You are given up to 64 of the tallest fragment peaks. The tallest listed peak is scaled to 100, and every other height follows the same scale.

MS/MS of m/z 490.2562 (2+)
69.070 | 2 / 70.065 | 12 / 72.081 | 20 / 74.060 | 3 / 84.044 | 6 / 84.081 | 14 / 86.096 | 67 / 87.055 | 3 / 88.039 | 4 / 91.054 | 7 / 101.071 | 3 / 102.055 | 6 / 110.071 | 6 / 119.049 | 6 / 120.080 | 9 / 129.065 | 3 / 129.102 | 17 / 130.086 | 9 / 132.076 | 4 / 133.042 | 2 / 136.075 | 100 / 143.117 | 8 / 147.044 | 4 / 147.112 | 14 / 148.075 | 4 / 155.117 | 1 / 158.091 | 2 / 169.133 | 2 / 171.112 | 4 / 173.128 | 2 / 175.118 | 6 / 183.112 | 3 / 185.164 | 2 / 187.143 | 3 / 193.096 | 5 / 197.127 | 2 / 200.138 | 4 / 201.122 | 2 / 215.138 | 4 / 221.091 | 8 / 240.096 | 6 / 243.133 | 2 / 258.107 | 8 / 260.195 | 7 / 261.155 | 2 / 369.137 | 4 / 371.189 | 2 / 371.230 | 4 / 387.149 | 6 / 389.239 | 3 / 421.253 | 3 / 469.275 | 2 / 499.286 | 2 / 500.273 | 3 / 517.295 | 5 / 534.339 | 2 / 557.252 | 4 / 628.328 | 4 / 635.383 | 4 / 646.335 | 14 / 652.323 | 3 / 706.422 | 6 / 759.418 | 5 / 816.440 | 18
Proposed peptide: YGIEQEIK (0.99)
Mods: none; Calculated monoisotopic mass: 978.5022 Da; Error: -4.5 ppm; Share of listed intensity explained: 71%; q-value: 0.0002; Residues the ladder does not order: none
Peak assignments: imm. E-18 at 84.044 | imm. K-17 at 84.081 | imm. L/I at 86.096 | imm. Q at 101.071 | imm. E at 102.055 | y1-18 at 129.102 | y1-17 at 130.086 | imm. Y at 136.075 | GI-28 internal at 143.117 | y1 at 147.112 | GI internal at 171.112 | a2 at 193.096 | IE-28 internal at 215.138 | b2 at 221.091 | EQ-18 internal at 240.096 | IE internal at 243.133 | EQ internal at 258.107 | y2 at 260.195 | EQE-18 internal at 369.137 | IEQ internal at 371.189 | y3-18 at 371.230 | EQE internal at 387.149 | y3 at 389.239 | y4-18 at 499.286 | y4-17 at 500.273 | y4 at 517.295 | y5-18 at 628.328 | y5 at 646.335 | y6 at 759.418 | y7 at 816.440

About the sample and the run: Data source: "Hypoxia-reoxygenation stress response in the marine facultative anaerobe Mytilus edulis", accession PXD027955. Derived from Mytilus edulis. Conditions of this sample: material: digestive gland mitochondria; extract: phosphoprotein enrichment; treatment: normoxic control. Digestion of the proteins employed trypsin. The data come from Q Exactive.